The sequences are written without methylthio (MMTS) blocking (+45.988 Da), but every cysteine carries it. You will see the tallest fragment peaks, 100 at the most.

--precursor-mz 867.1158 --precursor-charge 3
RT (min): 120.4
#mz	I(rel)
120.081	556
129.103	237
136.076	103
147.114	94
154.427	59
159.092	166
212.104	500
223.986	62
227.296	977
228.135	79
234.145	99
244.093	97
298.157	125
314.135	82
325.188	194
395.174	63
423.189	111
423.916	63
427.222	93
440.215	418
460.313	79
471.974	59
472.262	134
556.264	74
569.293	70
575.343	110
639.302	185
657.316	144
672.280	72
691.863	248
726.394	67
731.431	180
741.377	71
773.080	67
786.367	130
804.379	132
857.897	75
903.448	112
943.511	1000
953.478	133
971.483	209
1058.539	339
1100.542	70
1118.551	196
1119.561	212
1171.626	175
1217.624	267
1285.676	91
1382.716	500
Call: WKPTDLETFVPNLDPDGVDLLSK
Chance of being right: 99%
Modified residues: none
Molecular formula: C119H183N27O38
Precursor mass error: +1.5 ppm
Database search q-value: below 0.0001
Measured neutral mass: 2598.326 Da
Order not shown by the fragments: W1-T8, P15-D16, G17-V18
Interpreted peaks: 943.511 y9, 120.081 imm. F, 212.104 PN internal, 1382.716 y13, 440.215 PNLD internal, 1058.539 y10, 1217.624 b10, 691.863 y13^2+, 129.103 y1-18, 1119.561 b9 isotope, 971.483 b8, 1118.551 b9, 325.188 PNL internal, 731.431 y7, 1171.626 y11, 159.092 imm. W, 472.262 y9^2+, 953.478 b8-18, 298.157 b2-17, 575.343 y5, 234.145 y2, 147.114 y1, 427.222 PTDL internal, 1285.676 y12, 314.135 PTD internal, 228.135 NL internal, 460.313 y4, 556.264 PTDLE internal, 1100.542 b9-18

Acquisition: The sample derives from Arabidopsis thaliana. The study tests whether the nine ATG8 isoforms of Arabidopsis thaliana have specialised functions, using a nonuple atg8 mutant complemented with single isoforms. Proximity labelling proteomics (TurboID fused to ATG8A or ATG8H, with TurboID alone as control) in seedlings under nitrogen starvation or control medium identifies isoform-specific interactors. Sample details: strain: Col-0; material: seedlings, 7-day-old; extract: streptavidin pull-down of biotinylated proteins, on-bead trypsin digest. The digestion used trypsin. Fragment spectra were generated by HCD and measured on Orbitrap Exploris 480.